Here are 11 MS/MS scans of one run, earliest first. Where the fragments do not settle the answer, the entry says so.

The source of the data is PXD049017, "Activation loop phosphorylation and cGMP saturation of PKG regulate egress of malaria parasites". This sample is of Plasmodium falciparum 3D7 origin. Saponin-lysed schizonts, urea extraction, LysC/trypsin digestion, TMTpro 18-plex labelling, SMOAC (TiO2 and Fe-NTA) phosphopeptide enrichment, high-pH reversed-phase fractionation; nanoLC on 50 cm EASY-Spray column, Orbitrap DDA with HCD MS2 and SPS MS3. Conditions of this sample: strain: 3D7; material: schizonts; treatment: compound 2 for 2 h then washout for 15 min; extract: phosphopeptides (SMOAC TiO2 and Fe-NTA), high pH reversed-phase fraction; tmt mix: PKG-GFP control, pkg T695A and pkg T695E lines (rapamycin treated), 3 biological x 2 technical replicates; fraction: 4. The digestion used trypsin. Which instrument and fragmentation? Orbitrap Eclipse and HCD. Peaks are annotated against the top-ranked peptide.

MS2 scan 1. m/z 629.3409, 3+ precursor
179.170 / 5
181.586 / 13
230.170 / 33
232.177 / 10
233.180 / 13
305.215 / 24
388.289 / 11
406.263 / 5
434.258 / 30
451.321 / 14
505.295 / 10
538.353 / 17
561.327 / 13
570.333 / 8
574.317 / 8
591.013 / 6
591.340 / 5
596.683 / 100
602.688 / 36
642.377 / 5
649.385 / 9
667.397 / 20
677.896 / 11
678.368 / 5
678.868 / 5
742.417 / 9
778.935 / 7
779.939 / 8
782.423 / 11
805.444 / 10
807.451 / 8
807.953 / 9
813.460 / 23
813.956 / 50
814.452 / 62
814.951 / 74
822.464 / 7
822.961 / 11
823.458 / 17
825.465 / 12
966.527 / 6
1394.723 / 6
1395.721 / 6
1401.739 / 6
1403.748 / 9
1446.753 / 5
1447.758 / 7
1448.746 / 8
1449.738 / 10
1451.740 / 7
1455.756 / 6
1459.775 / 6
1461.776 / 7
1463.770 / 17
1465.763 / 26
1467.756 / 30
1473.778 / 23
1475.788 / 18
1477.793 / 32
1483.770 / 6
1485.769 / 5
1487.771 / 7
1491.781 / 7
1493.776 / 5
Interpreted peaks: 451.32 y(1) +K(+304.21); 538.35 y(2) +S; 667.40 y(3) +E; 782.42 y(4) +D; 434.26 b(1) +(+304.21)-E; 505.30 b(2) +A; 649.39 y(3)-H2O; 642.38 y(6)-H3PO4 2+; 677.90 y(7)-H3PO4 2+; 574.32 b(3)-H3PO4; 561.33 b(5)-H3PO4 2+; 406.26 a(1); 596.68 parent-H3PO4 3+; 305.22 intact tag
First choice: (+304.21)-EAS(+79.97)K(+304.21)DESK(+304.21) - 99%
PTMs: a TMTpro tag on the N-terminus, phosphorylation on S3, a TMTpro tag on K4 and a TMTpro tag on K8
Formula: C59[13C]21H136N13[15N]6O29P
Bonds covered: 6 of 7
Order not fixed by the main ion series: S3-K4

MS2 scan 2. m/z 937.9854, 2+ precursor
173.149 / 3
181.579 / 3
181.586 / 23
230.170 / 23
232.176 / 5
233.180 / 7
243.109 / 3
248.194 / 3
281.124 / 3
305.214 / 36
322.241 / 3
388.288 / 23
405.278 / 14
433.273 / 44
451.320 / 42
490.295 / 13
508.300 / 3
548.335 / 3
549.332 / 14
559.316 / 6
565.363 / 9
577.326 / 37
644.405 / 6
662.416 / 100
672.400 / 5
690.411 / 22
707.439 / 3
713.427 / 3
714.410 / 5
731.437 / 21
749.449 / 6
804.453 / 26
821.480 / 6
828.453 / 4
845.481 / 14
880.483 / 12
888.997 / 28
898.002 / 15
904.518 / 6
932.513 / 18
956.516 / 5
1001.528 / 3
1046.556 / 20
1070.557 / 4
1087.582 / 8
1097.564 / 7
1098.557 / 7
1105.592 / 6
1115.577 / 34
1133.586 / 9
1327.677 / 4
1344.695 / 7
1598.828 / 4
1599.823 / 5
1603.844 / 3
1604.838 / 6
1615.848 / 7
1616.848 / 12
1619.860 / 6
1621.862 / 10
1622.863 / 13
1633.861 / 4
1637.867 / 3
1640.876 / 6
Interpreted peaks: 451.32 y(1) +K(+304.21); 565.36 y(2) +N; 662.42 y(3) +P; 433.27 b(1) +(+304.21)-Q; 490.30 b(2) +G; 577.33 b(3) +S; 690.41 b(4) +I; 804.45 b(5) +N; 932.51 b(6) +Q; 1046.56 b(7) +N; 548.34 y(2)-NH3; 644.41 y(3)-H2O; 731.44 y(4)-H3PO4; 845.48 y(5)-H3PO4; 1087.58 y(7)-H3PO4; 559.32 b(3)-H2O; 672.40 b(4)-H2O; 1115.58 b(8)-H3PO4; 405.28 a(1); 549.33 a(3); 904.52 a(6); 889.00 parent-H3PO4 2+; 243.11 internal-NQ; 305.21 intact tag
First choice: (+304.21)-QGSINQNS(+79.97)PNK(+304.21) - 99%
PTMs: a TMTpro tag on the N-terminus, phosphorylation on S8 and a TMTpro tag on K11
Formula: C63[13C]14H130N19[15N]4O28P
Bonds covered: 10 of 10
Order not fixed by the main ion series: none

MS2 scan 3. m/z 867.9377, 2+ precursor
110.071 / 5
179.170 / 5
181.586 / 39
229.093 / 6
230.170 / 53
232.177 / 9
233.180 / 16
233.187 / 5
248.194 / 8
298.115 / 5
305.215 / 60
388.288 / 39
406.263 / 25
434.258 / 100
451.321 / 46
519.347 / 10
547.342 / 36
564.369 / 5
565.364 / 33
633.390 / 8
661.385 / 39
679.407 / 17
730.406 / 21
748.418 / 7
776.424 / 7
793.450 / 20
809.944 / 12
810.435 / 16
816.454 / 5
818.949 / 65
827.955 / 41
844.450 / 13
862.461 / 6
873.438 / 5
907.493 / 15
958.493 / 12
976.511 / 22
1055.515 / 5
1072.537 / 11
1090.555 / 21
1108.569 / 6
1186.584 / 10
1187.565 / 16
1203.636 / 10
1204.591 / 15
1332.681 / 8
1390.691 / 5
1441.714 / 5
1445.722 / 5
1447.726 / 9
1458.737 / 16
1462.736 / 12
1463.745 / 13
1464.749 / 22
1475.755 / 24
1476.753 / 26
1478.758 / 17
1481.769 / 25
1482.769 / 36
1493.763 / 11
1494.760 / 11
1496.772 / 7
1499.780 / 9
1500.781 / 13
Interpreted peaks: 451.32 y(1) +K(+304.21); 565.36 y(2) +N; 679.41 y(3) +N; 793.45 y(4) +N; 907.49 y(5) +N; 434.26 b(1) +(+304.21)-E; 547.34 b(2) +L; 661.39 b(3) +N; 776.42 y(4)-NH3; 976.51 y(6)-H3PO4; 1090.56 y(7)-H3PO4; 1203.64 y(8)-H3PO4; 730.41 b(4)-H3PO4; 844.45 b(5)-H3PO4; 958.49 b(6)-H3PO4; 1072.54 b(7)-H3PO4; 1186.58 b(8)-H3PO4; 406.26 a(1); 519.35 a(2); 633.39 a(3); 818.95 parent-H3PO4 2+; 229.09 internal-NN; 305.22 intact tag
First choice: (+304.21)-ELNS(+79.97)NNNNK(+304.21) - 99%
PTMs: a TMTpro tag on the N-terminus, phosphorylation on S4 and a TMTpro tag on K9
Formula: C56[13C]14H118N17[15N]4O27P
Bonds covered: 8 of 8
Order not fixed by the main ion series: none

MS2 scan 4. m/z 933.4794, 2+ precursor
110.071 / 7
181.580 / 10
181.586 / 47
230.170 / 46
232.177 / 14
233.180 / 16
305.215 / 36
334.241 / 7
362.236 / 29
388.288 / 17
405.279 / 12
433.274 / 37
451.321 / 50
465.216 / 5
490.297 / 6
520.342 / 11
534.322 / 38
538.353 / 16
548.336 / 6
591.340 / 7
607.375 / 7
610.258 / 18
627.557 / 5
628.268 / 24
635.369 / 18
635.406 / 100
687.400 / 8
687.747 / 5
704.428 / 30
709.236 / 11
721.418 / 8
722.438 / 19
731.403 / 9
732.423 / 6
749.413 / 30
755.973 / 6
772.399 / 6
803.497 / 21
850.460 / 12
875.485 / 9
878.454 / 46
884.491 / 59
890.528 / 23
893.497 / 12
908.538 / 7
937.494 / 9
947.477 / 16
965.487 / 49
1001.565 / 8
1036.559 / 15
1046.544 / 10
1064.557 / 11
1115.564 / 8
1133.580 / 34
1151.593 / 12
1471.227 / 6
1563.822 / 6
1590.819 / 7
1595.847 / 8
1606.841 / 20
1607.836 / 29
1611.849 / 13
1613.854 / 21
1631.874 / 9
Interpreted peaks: 451.32 y(1) +K(+304.21); 538.35 y(2) +S; 635.41 y(3) +P; 362.24 b(1) +(+304.21)-G; 433.27 b(2) +A; 534.32 b(3) +T; 635.37 b(4) +T; 749.41 b(5) +N; 878.45 b(6) +E; 965.49 b(7) +S; 1064.56 b(8) +V; 520.34 y(2)-H2O; 704.43 y(4)-H3PO4; 803.50 y(5)-H3PO4; 890.53 y(6)-H3PO4; 731.40 b(5)-H2O; 947.48 b(7)-H2O; 1046.54 b(8)-H2O; 1133.58 b(9)-H3PO4; 334.24 a(1); 405.28 a(2); 607.38 a(4); 721.42 a(5); 850.46 a(6); 937.49 a(7); 1036.56 a(8); 884.49 parent-H3PO4 2+; 305.22 intact tag
First choice: (+304.21)-GATTNESVS(+79.97)PSK(+304.21) - 99%
PTMs: a TMTpro tag on the N-terminus, phosphorylation on S9 and a TMTpro tag on K12
Formula: C63[13C]14H131N16[15N]4O30P
Bonds covered: 11 of 11
Order not fixed by the main ion series: none

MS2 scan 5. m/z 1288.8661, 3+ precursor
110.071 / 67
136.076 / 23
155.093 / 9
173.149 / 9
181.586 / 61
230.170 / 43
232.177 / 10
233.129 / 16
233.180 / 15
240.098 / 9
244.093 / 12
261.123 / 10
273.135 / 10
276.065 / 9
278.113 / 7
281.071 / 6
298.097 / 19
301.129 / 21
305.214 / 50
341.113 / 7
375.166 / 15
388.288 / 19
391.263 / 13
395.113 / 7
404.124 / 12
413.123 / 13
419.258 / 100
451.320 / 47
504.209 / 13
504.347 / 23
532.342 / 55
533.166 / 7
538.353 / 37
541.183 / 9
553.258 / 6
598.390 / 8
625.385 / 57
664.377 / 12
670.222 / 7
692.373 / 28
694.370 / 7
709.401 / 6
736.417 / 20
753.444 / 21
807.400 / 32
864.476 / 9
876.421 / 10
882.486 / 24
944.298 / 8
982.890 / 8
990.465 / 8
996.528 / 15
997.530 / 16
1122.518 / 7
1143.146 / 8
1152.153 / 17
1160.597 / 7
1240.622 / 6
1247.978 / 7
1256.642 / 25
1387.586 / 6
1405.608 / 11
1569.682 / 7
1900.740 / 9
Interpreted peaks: 451.32 y(1) +K(+304.21); 538.35 y(2) +S; 625.39 y(3) +S; 753.44 y(4) +Q; 882.49 y(5) +E; 996.53 y(6) +N; 1256.64 y(8) +PY; 419.26 b(1) +(+304.21)-N; 532.34 b(2) +L; 692.37 b(3) +C(+57.02); 807.40 b(4) +D; 736.42 y(4)-NH3; 864.48 y(5)-H2O; 876.42 b(5)-H3PO4; 990.47 b(6)-H3PO4; 391.26 a(1); 504.35 a(2); 664.38 a(3); 233.13 internal-PY-CO; 244.09 internal-NE; 261.12 internal-PY; 273.14 internal-YH-CO; 276.07 internal-C(+57.02)D; 278.11 internal-NY; 298.10 internal-HC(+57.02); 301.13 internal-YH; 375.17 internal-NPY; 404.12 internal-C(+57.02)DQ; 413.12 internal-HC(+57.02)D; 504.21 internal-PYNE; 533.17 internal-C(+57.02)DQE; 541.18 internal-HC(+57.02)DQ; 110.07 H immonium; 136.08 Y immonium; 305.21 intact tag; 997.53 y(6) M+1
First choice: (+304.21)-NLC(+57.02)DS(+79.97)NNEGNYHC(+57.02)DQEC(+57.02)NPYNEQSSK(+304.21) - 65%; (+304.21)-NLC(+57.02)DSNNEGNY(+79.97)HC(+57.02)DQEC(+57.02)NPYNEQSSK(+304.21) - 35%

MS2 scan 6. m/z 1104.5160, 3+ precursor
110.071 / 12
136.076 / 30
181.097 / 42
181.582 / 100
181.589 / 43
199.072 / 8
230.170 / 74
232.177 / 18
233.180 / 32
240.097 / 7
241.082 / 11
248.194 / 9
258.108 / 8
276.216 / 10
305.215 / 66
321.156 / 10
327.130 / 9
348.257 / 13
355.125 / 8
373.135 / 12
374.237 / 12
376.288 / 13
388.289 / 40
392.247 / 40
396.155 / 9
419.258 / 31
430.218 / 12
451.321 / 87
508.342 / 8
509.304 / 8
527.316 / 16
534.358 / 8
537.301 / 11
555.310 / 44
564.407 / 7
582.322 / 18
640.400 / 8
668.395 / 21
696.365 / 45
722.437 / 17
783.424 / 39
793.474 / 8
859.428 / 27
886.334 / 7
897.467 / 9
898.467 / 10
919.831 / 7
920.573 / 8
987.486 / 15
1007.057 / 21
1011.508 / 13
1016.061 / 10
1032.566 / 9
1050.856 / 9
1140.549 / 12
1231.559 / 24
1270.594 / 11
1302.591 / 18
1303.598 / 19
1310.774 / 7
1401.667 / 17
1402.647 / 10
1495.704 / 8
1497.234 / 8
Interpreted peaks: 451.32 y(1) +K(+304.21); 392.25 b(1) +(+304.21)-S; 555.31 b(2) +Y; 668.40 b(3) +L; 783.42 b(4) +D; 897.47 b(5) +N; 1011.51 b(6) +N; 1140.55 b(7) +E; 537.30 b(2)-H2O; 527.32 a(2); 640.40 a(3); 355.13 internal-NEE-H2O; 373.14 internal-NEE; 136.08 Y immonium; 305.22 intact tag; 898.47 b(5) M+1
First choice: (+304.21)-SYLDNNEENS(+79.97)EQM(+15.99)NDNMK(+304.21)K(+304.21) - 50%; (+304.21)-SYLDNNEENS(+79.97)EQMNDNM(+15.99)K(+304.21)K(+304.21) - 40%

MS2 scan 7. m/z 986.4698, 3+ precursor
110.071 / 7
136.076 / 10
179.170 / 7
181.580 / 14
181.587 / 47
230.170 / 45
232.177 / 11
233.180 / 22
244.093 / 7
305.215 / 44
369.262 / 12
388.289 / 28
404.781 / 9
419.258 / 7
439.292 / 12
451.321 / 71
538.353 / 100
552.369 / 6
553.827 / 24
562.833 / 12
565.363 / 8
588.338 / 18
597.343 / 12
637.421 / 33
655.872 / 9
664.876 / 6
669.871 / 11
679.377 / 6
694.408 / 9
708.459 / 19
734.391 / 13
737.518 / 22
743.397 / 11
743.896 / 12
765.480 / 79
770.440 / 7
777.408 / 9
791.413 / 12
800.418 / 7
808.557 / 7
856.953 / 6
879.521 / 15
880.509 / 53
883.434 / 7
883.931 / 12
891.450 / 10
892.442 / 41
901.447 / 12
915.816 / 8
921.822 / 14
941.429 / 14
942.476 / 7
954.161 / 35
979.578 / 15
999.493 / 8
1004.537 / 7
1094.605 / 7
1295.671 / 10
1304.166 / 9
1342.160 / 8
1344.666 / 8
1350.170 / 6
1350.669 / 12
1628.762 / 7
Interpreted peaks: 451.32 y(1) +K(+304.21); 538.35 y(2) +S; 637.42 y(3) +V; 708.46 y(4) +A; 765.48 y(5) +G; 879.52 y(6) +N; 737.52 b(1) +(+304.21)-K(+304.21); 369.26 b(1) 2+; 808.56 b(2) +A; 404.78 b(2) 2+; 439.29 b(3)-H3PO4 2+; 553.83 b(5)-H3PO4 2+; 597.34 b(6)-H3PO4 2+; 743.40 b(8)-H3PO4 2+; 800.42 b(9)-H3PO4 2+; 941.43 b(11)-H3PO4 2+; 244.09 internal-EN; 136.08 Y immonium; 305.22 intact tag; 743.90 b(8)-H3PO4 2+ M+1
First choice: (+304.21)-K(+304.21)AS(+79.97)NDSYENS(+79.97)DVNGAVSK(+304.21) - 85%; none of these - 15%
PTMs: a TMTpro tag on the N-terminus, a TMTpro tag on K1, phosphorylation on S3, phosphorylation on S10 and a TMTpro tag on K18
Formula: C100[13C]21H198N26[15N]6O48P2
Bonds covered: 8 of 17
Order not fixed by the main ion series: S3-V12

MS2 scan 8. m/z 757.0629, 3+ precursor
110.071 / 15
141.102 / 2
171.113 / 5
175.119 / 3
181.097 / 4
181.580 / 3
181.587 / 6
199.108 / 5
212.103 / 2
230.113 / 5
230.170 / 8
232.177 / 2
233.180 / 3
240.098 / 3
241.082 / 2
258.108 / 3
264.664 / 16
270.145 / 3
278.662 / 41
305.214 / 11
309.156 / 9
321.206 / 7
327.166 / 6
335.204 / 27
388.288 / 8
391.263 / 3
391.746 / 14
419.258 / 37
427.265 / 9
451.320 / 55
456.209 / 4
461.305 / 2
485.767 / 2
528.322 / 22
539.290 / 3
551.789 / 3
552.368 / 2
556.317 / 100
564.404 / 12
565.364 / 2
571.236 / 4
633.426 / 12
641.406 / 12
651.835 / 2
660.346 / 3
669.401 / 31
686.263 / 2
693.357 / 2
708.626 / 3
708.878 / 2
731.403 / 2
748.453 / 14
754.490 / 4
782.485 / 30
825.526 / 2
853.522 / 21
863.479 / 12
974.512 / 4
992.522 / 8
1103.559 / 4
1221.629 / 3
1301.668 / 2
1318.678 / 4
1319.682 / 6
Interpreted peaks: 451.32 y(1) +K(+304.21); 564.40 y(2) +I; 731.40 y(3) +S(+79.97); 419.26 b(1) +(+304.21)-N; 556.32 b(2) +H; 278.66 b(2) 2+; 669.40 b(3) +I; 335.20 b(3) 2+; 782.49 b(4) +L; 391.75 b(4) 2+; 853.52 b(5) +A; 427.27 b(5) 2+; 633.43 y(3)-H3PO4; 748.45 y(4)-H3PO4; 863.48 y(5)-H3PO4; 992.52 y(6)-H3PO4; 1221.63 y(8)-H3PO4; 1318.68 y(9)-H3PO4; 539.29 b(2)-NH3; 270.15 b(2)-NH3 2+; 391.26 a(1); 528.32 a(2); 641.41 a(3); 754.49 a(4); 825.53 a(5); 171.11 internal-PT-CO; 181.10 internal-PT-H2O; 199.11 internal-PT; 212.10 internal-TQ-H2O; 230.11 internal-TQ; 240.10 internal-QE-H2O; 258.11 internal-QE; 309.16 internal-PTQ-H2O; 327.17 internal-PTQ; 456.21 internal-PTQE; 571.24 internal-PTQED; 686.26 internal-PTQEDD; 110.07 H immonium; 305.21 intact tag; 1319.68 y(9)-H3PO4 M+1
First choice: (+304.21)-NHILAPTQEDDS(+79.97)IK(+304.21) - 99%
PTMs: a TMTpro tag on the N-terminus, phosphorylation on S12 and a TMTpro tag on K14
Formula: C83[13C]14H160N21[15N]4O34P
Bonds covered: 8 of 13
Order not fixed by the main ion series: P6-D11

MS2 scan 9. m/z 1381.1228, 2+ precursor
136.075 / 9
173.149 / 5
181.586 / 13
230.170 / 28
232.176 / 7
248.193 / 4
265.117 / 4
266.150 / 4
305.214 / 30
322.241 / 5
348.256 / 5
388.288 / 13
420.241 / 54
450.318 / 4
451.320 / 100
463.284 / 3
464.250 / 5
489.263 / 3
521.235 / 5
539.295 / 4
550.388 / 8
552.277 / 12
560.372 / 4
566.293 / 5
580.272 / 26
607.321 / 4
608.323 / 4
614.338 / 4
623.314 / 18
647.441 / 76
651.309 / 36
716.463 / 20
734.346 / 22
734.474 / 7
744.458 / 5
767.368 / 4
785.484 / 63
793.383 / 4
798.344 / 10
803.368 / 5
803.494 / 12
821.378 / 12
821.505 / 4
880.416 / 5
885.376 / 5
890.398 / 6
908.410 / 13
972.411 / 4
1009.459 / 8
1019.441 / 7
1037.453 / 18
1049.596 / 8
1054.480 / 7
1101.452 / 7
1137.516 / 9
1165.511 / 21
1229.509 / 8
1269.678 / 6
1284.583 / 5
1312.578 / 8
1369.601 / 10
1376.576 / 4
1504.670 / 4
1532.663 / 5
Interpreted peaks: 451.32 y(1) +K(+304.21); 550.39 y(2) +V; 647.44 y(3) +P; 734.47 y(4) +S; 821.51 y(5) +S; 420.24 b(1) +(+304.21)-D; 580.27 b(2) +C(+57.02); 651.31 b(3) +A; 798.34 b(4) +M(+15.99); 885.38 b(5) +S; 972.41 b(6) +S; 1101.45 b(7) +E; 1229.51 b(8) +Q; 1376.58 b(9) +F; 716.46 y(4)-H2O; 803.49 y(5)-H2O; 734.35 b(4)-CH4SO; 821.38 b(5)-CH4SO; 908.41 b(6)-CH4SO; 1037.45 b(7)-CH4SO; 1165.51 b(8)-CH4SO; 1312.58 b(9)-CH4SO; 1369.60 b(10)-CH4SO; 1532.66 b(11)-CH4SO; 552.28 a(2); 623.31 a(3); 136.08 Y immonium; 305.21 intact tag
First choice: (+304.21)-DC(+57.02)AM(+15.99)SSEQFGYT(+79.97)YSSPVK(+304.21) - 55%; (+304.21)-DC(+57.02)AM(+15.99)SSEQFGYTYS(+79.97)SPVK(+304.21) - 15%; (+304.21)-DC(+57.02)AM(+15.99)SSEQFGYTYSS(+79.97)PVK(+304.21) - 10%; (+304.21)-DC(+57.02)AM(+15.99)SSEQFGY(+79.97)TYSSPVK(+304.21) - 10%

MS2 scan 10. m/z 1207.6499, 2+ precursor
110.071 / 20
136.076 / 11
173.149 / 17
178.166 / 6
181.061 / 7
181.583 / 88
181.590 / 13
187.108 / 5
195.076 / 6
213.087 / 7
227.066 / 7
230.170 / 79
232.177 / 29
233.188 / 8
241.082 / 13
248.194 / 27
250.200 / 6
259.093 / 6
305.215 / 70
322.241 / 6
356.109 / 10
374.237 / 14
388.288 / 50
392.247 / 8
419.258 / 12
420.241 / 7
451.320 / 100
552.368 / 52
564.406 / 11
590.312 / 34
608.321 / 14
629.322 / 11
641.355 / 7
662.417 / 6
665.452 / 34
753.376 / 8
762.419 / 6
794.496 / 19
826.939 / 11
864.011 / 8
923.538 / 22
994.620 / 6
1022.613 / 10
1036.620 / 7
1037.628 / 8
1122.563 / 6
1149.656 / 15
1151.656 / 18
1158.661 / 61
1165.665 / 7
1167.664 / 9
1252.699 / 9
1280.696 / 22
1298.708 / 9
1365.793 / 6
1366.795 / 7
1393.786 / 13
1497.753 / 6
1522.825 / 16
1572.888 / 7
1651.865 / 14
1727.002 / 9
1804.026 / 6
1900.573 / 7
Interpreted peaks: 451.32 y(1) +K(+304.21); 552.37 y(2) +T; 665.45 y(3) +L; 794.50 y(4) +E; 923.54 y(5) +E; 1036.62 y(6) +I; 1165.67 y(7) +E; 1727.00 y(9) +K(+304.21)E; 864.01 y(9) 2+; 392.25 b(1) +(+304.21)-S; 590.31 b(3)-H3PO4; 1022.61 b(4)-H3PO4; 1151.66 b(5)-H3PO4; 1280.70 b(6)-H3PO4; 1393.79 b(7)-H3PO4; 1522.83 b(8)-H3PO4; 1651.87 b(9)-H3PO4; 1158.66 parent-H3PO4 2+; 305.22 intact tag; 1037.63 y(6) M+1
First choice: (+304.21)-ST(+79.97)DK(+304.21)EEIEELTK(+304.21) - 65%; (+304.21)-S(+79.97)TDK(+304.21)EEIEELTK(+304.21) - 30%

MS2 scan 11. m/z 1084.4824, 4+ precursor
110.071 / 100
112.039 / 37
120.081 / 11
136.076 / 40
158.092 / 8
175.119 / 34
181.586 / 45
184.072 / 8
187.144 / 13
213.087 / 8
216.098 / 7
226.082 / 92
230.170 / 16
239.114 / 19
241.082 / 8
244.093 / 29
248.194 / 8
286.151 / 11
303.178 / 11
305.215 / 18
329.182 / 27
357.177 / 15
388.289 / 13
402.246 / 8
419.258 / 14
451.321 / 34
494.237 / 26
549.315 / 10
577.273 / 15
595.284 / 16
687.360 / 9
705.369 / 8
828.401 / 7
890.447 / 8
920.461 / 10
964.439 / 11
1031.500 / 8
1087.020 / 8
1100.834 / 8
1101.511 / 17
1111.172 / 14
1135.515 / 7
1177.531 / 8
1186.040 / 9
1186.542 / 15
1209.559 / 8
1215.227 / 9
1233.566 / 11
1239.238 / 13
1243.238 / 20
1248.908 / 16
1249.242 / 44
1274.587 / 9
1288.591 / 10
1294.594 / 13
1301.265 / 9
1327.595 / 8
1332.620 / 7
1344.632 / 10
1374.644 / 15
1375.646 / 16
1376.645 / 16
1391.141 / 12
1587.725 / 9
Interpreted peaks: 175.12 y(1) +R; 303.18 y(2) +Q; 402.25 y(3) +V; 549.32 y(4) +F; 244.09 b(2) +(+42.01)-SN; 357.18 b(3) +I; 494.24 b(4) +H; 595.28 b(5) +T; 1374.64 b(23) 2+; 1135.52 b(28) 3+; 158.09 y(1)-NH3; 286.15 y(2)-NH3; 705.37 y(6)-H3PO4; 920.46 y(8)-H3PO4; 226.08 b(2)-H2O; 577.27 b(5)-H2O; 890.45 b(8)-H2O; 216.10 a(2); 329.18 a(3); 213.09 internal-PD; 239.11 internal-HT; 110.07 H immonium; 120.08 F immonium; 136.08 Y immonium
First choice: (+42.01)-SNIHTLAEYRDDYAENTPFNRTPDYYQSQSS(+79.97)FVQR - 45%; (+42.01)-SNIHTLAEYRDDYAENTPFNRTPDYYQSQS(+79.97)SFVQR - 35%; none of these - 20%